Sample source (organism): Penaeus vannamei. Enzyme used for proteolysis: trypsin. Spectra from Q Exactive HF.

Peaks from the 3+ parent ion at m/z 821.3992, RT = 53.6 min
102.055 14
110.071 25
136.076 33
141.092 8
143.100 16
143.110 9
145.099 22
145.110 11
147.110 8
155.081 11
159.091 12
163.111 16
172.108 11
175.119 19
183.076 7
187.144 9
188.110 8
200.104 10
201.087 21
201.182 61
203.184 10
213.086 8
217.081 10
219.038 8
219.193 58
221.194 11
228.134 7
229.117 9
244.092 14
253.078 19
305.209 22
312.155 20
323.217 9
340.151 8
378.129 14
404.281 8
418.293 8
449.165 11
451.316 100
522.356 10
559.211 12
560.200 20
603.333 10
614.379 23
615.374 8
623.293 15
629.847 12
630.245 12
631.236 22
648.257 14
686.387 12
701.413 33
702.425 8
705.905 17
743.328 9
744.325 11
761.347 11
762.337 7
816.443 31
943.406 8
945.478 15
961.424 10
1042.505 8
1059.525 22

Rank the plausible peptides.
QAFDDAIAELDTLNEDSYK(itraq8)
Confidence: near certain

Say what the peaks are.
- 102.055: Imm-E
- 136.076: Imm-Y
- 172.108: a2
- 183.076: b2-NH3
- 200.104: b2
- 201.087: int. AE
- 217.081: int. DT
- 228.134: int. LN
- 229.117: int. LD
- 244.092: int. NE
- 378.129: int. FDD
- 449.165: int. AFDD
- 451.316: y1
- 559.211: b5-H2O
- 560.200: b5-NH3
- 614.379: y2
- 630.245: b6-H2O
- 631.236: b6-NH3
- 648.257: b6
- 701.413: y3
- 743.328: b7-H2O
- 744.325: b7-NH3
- 761.347: b7
- 816.443: y4
- 943.406: b9-H2O
- 945.478: y5
- 961.424: b9
- 1042.505: y6-NH3
- 1059.525: y6

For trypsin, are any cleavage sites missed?
None were missed.

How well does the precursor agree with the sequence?
-1.9 ppm, based on a calculated m/z of 821.4007.